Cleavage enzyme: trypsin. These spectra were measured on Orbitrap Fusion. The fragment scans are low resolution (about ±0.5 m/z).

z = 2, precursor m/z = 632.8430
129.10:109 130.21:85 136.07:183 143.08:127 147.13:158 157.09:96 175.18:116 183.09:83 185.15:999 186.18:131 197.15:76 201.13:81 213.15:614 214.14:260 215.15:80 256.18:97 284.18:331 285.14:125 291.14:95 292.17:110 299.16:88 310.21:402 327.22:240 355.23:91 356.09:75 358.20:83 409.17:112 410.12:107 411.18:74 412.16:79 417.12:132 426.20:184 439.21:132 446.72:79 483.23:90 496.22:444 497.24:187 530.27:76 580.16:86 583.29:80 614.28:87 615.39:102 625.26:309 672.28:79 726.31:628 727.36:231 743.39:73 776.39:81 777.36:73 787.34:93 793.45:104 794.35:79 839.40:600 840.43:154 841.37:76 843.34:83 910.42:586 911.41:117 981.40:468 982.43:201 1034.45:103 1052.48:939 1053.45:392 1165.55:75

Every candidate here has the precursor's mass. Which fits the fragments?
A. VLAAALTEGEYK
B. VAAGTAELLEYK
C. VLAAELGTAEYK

VLAAALTEGEYK, listed as A. b and y ions with a match: 16 for A, 7 for B and 11 for C.

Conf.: confident, 99%
Marked peaks: 185.15 a2, 1052.48 y10, 726.31 y6, 213.15 b2, 839.40 y7, 910.42 y8, 981.40 y9, 496.22 y4, 310.21 y2, 1053.45 y10 M+1, 284.18 b3, 625.26 y5, 327.22 a4, 727.36 y6 M+1, 982.43 y9 M+1, 497.24 y4 M+1, 426.20 b5, 136.07 Imm-Y, 147.13 y1, 840.43 y7 M+1, 439.21 y3, 911.41 y8 M+1, 292.17 y2-H2O, 129.10 y1-H2O, 1034.45 y10-H2O, 256.18 a3, 355.23 b4, 583.29 y11 2+, 446.72 y8-H2O 2+, 1165.55 y11